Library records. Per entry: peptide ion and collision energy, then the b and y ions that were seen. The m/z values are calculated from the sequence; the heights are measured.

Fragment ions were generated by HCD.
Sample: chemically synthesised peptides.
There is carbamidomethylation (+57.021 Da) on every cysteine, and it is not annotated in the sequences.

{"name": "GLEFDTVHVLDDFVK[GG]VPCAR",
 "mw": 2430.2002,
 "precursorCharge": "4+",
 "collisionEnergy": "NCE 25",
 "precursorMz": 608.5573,
 "peakList": [[171.113, 490, "b2"], [175.119, 10, "y1"], [252.123, 100, "y4++"], [300.155, 120, "b3"], [301.658, 40, "y5++"], [406.187, 20, "y3"], [422.727, 230, "y6++"], [447.224, 10, "b4"], [472.261, 110, "y7++"], [503.239, 999, "y4"], [545.795, 90, "y8++"], [557.287, 20, "y13+++"], [590.310, 20, "y14+++"], [602.308, 420, "y5"], [603.308, 160, "y9++"], [623.993, 50, "y15+++"], [660.822, 30, "y10++"], [662.335, 140, "y16+++"], [671.320, 30, "b12++"], [711.358, 490, "y17+++"], [717.364, 30, "y11++"], [744.854, 10, "b13++"], [754.372, 869, "y18+++"], [766.898, 30, "y12++"], [794.388, 10, "b14++"], [835.428, 90, "y13++"], [844.446, 270, "y6"], [884.962, 20, "y14++"], [915.457, 10, "b15++"], [943.514, 30, "y7"], [992.999, 30, "y16++"], [1341.632, 10, "b12"]]}

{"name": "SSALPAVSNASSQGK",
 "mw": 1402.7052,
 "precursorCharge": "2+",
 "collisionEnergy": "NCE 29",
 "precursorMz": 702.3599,
 "peakList": [[204.134, 20, "y2"], [246.108, 430, "b3"], [359.193, 110, "b4"], [419.225, 30, "y4"], [506.257, 50, "y5"], [523.267, 480, "y11++"], [577.294, 30, "y6"], [579.809, 70, "y12++"], [691.337, 40, "y7"], [778.369, 190, "y8"], [877.437, 100, "y9"], [948.474, 80, "y10"], [1045.527, 999, "y11"]]}

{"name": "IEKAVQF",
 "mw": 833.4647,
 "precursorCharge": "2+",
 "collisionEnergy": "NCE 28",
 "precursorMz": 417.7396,
 "peakList": [[166.086, 999, "y1"], [243.134, 370, "b2"], [271.171, 60, "b5++"], [294.145, 190, "y2"], [335.200, 60, "b6++"], [371.229, 90, "b3"], [393.213, 70, "y3"], [442.266, 270, "b4"], [464.250, 70, "y4"], [541.334, 300, "b5"], [592.345, 749, "y5"], [669.393, 210, "b6"], [721.388, 859, "y6"]]}

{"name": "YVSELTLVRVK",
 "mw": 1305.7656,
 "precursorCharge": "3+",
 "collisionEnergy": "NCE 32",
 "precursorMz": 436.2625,
 "peakList": [[147.113, 70, "y1"], [246.181, 30, "y2"], [263.139, 170, "b2"], [307.721, 30, "y5++"], [358.245, 80, "y6++"], [402.282, 190, "y3"], [414.787, 170, "y7++"], [479.308, 30, "y8++"], [501.351, 490, "y4"], [522.824, 280, "y9++"], [572.358, 80, "y10++"], [580.837, 20, "b10++"], [614.435, 599, "y5"], [715.482, 999, "y6"], [828.567, 480, "y7"], [957.609, 70, "y8"], [1044.641, 80, "y9"]]}

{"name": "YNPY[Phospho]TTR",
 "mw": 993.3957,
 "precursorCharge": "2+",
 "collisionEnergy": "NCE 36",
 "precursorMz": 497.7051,
 "peakList": [[175.119, 110, "y1"], [276.167, 60, "y2"], [278.114, 90, "b2"], [359.152, 999, "y5++"], [377.214, 120, "y3"], [620.244, 200, "y4"], [717.297, 919, "y5"], [831.340, 50, "y6"]]}

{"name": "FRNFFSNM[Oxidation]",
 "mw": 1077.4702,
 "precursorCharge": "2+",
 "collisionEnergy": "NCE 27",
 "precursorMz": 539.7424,
 "peakList": [[166.053, 749, "y1"], [280.096, 350, "y2"], [304.177, 80, "b2"], [356.682, 30, "b5++"], [367.128, 260, "y3"], [400.198, 30, "b6++"], [418.220, 90, "b3"], [457.219, 20, "b7++"], [514.197, 100, "y4"], [565.288, 380, "b4"], [712.357, 999, "b5"], [799.389, 490, "b6"], [913.432, 629, "b7"], [931.409, 20, "y7"]]}

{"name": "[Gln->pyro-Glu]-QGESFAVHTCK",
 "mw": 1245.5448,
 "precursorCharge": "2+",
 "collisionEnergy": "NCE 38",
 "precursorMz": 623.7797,
 "peakList": [[147.113, 699, "y1"], [169.061, 270, "b2"], [298.103, 509, "b3"], [307.143, 619, "y2"], [358.181, 70, "y6++"], [385.135, 619, "b4"], [408.191, 779, "y3"], [431.716, 70, "y7++"], [475.232, 80, "y8++"], [532.204, 140, "b5"], [545.250, 999, "y4"], [603.241, 230, "b6"], [644.318, 460, "y5"], [715.356, 789, "y6"], [839.368, 70, "b8"], [862.424, 200, "y7"], [949.456, 130, "y8"]]}

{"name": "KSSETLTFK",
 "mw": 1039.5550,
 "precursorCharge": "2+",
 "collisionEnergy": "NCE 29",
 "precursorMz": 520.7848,
 "peakList": [[147.113, 100, "y1"], [216.134, 250, "b2"], [294.181, 90, "y2"], [303.166, 30, "b3"], [395.229, 70, "y3"], [508.313, 30, "y4"], [609.361, 80, "y5"], [646.341, 20, "b6"], [738.403, 120, "y6"], [747.388, 30, "b7"], [825.435, 999, "y7"], [894.457, 20, "b8"]]}

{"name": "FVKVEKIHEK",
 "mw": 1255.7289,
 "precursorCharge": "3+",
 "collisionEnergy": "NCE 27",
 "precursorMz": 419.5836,
 "peakList": [[147.113, 130, "y1"], [247.144, 130, "b2"], [263.653, 100, "y4++"], [276.155, 100, "y2"], [413.214, 210, "y3"], [441.756, 190, "y7++"], [505.803, 999, "y8++"], [526.298, 160, "y4"], [555.338, 500, "y9++"], [654.393, 110, "y5"], [783.436, 210, "y6"], [882.504, 350, "y7"]]}

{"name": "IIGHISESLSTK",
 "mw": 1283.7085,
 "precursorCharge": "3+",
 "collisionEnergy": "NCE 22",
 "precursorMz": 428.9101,
 "peakList": [[227.175, 80, "b2"], [248.160, 20, "y2"], [335.193, 40, "y3"], [421.256, 70, "b4"], [448.277, 20, "y4"], [501.267, 120, "y9++"], [529.777, 999, "y10++"], [535.309, 60, "y5"], [586.320, 999, "y11++"], [664.351, 30, "y6"], [751.383, 140, "y7"], [837.446, 20, "b8"], [864.467, 100, "y8"]]}

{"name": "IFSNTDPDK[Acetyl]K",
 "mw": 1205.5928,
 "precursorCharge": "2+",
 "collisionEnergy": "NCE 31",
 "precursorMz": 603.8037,
 "peakList": [[147.113, 40, "y1"], [261.160, 290, "b2"], [317.218, 390, "y2"], [348.192, 50, "b3"], [432.245, 40, "y3"], [529.298, 999, "y4"], [547.262, 20, "y9++"], [644.325, 140, "y5"], [678.309, 10, "b6"], [745.373, 150, "y6"], [859.416, 150, "y7"], [946.448, 899, "y8"], [1093.516, 190, "y9"]]}